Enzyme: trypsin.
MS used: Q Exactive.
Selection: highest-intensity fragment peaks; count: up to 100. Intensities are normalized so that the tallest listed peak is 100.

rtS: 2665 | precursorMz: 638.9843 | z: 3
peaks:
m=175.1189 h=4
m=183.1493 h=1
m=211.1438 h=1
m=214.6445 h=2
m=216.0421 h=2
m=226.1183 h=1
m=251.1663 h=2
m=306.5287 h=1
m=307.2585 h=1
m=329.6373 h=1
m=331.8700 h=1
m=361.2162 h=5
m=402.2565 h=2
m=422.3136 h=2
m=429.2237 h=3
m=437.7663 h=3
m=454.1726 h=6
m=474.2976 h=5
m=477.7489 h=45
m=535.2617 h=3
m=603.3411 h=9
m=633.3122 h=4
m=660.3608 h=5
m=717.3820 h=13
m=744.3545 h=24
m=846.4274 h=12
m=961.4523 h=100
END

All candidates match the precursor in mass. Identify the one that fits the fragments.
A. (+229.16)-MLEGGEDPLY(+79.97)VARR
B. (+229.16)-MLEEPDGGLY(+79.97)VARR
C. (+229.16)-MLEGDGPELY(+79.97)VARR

Option A: (+229.16)-MLEGGEDPLY(+79.97)VARR. Number of matched b and y ions: 14 for A, 8 for B and 9 for C.

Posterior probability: 0.99
Interpreted peaks: y1 = 175.12, internal PL-CO = 183.15, internal PL = 211.14, immonium Y(ph) = 216.04, y4 2+ = 251.17, b1 = 361.22, y3 = 402.26, y6 2+ = 429.22, internal PLY(+79.97) = 454.17, b2 = 474.30, y7 2+ = 477.75, y8 2+ = 535.26, b3 = 603.34, prec-NH3 3+ = 633.31, b4 = 660.36, b5 = 717.38, y5 = 744.35, b6 = 846.43, b7 = 961.45